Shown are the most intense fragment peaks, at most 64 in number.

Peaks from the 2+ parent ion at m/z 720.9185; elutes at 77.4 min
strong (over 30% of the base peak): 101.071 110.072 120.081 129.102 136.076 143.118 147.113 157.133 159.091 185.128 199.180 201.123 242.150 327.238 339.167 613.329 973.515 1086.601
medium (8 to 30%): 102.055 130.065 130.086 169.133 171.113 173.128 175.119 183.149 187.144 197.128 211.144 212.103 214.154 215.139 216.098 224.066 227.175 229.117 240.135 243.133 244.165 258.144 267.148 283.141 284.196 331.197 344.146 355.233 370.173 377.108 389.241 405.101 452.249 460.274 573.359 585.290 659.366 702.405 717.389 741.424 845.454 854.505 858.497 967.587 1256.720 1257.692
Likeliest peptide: AIGIIDGVEIALEK 0.99
Mods: none; Calculated mass: 1439.8235 Da; Matched intensity: 38%; Bonds covered: 10 of 13; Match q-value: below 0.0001; Protein: FK506-binding protein 59 (Fkbp59, Q9VL78); Protein positions: 179-192; Species: Drosophila melanogaster; Measured neutral mass: 1439.822 Da; Order not fixed by the main ion series: A1-I2, G7-V8, L12-E13
Peak labels: {"b3": 242.15, "y1-H2O": 129.10, "a2": 157.13, "b2": 185.13, "y9": 973.52, "y10": 1086.60, "a4": 327.24, "y1": 147.11, "y4": 460.27, "b4": 355.23, "y8": 858.50, "immonium E": 102.06, "y12": 1256.72, "y1-NH3": 130.09, "y2-H2O": 258.14, "y6": 702.41, "y3": 389.24, "y5": 573.36, "internal-IGI": 284.20, "a3": 214.15}

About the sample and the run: Sample source (organism): Drosophila melanogaster. Proteolytic enzyme: trypsin. Instrument used: Q Exactive. Fragmentation used: HCD.